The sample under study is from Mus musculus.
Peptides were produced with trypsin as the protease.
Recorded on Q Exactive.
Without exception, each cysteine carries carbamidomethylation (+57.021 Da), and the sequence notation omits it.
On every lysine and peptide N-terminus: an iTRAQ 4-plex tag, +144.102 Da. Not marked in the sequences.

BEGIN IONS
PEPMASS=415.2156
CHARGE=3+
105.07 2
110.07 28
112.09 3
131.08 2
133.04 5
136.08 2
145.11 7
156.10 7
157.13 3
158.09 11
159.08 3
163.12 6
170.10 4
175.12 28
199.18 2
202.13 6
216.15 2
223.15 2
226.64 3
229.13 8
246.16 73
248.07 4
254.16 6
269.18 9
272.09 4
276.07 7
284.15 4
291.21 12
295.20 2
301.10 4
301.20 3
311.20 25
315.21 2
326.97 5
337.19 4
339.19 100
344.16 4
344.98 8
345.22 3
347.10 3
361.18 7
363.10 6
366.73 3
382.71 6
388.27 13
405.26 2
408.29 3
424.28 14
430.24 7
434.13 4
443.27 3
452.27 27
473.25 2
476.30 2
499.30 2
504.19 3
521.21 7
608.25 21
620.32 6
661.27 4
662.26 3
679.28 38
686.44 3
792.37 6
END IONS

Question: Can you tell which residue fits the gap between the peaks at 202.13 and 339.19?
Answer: The gap is 137.06, which matches histidine (H), residue mass 137.06.

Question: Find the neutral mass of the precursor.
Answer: 1242.625 Da, the result of (m/z minus 1.00728) times 3.

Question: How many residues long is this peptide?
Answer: 10 amino acid residues.

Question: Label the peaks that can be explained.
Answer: 110.07 [H immonium] | 112.09 [R-NH3 immonium] | 131.08 [internal AS-CO] | 133.04 [C(cam) immonium] | 145.11 [whole tag] | 158.09 [y1-NH3] | 159.08 [internal AS] | 170.10 [b2^2] | 175.12 [y1] | 202.13 [b1] | 226.64 [b3^2] | 229.13 [y2-NH3] | 246.16 [y2] | 248.07 [internal SC] | 276.07 [internal CD] | 311.20 [a2] | 339.19 [b2] | 344.16 [y3-NH3] | 347.10 [internal CDA] | 361.18 [y3] | 363.10 [internal SCD] | 424.28 [a3] | 434.13 [internal ASCD] | 452.27 [b3] | 504.19 [y4-NH3] | 521.21 [y4] | 608.25 [y5] | 661.27 [y6-H2O] | 662.26 [y6-NH3] | 679.28 [y6] | 792.37 [y7]

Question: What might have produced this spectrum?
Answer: GHIIASCDAR, 99%

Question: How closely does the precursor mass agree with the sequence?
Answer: By calculation the m/z is 415.2160, which means an error of -0.9 ppm.

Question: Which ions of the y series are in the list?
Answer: y1, y2, y3, y4, y5, y6 and y7.

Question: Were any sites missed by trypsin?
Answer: None were missed.

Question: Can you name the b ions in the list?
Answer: b1, b2 and b3.